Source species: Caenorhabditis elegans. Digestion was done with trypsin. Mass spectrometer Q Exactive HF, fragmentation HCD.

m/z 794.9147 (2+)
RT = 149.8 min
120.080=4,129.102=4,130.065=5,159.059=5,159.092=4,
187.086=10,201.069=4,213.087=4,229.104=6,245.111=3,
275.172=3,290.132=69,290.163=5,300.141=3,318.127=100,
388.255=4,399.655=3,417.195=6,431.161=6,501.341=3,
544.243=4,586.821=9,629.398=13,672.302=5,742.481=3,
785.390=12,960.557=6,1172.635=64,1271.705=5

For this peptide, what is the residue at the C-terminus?
Lysine (K).

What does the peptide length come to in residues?
Number of residues: 15.

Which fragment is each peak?
y1-H2O (129.102) | Imm-W (159.092) | int PD (213.087) | y3 (275.172) | a2 (290.132) | b2 (318.127) | y4 (388.255) | b3 (417.195) | int PDSM (431.161) | y5 (501.341) | int PDSMI (544.243) | y12++ (586.821) | y7 (629.398) | y8 (742.481) | y10 (960.557) | y12 (1172.635) | y13 (1271.705)

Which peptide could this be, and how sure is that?
MWVPDSMIGALIGAK, 99%

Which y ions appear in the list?
y3, y4, y5, y7, y8, y10, y12 and y13.

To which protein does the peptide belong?
K Homology domain-containing protein (imph-1, K8FE02), residues 571 to 585.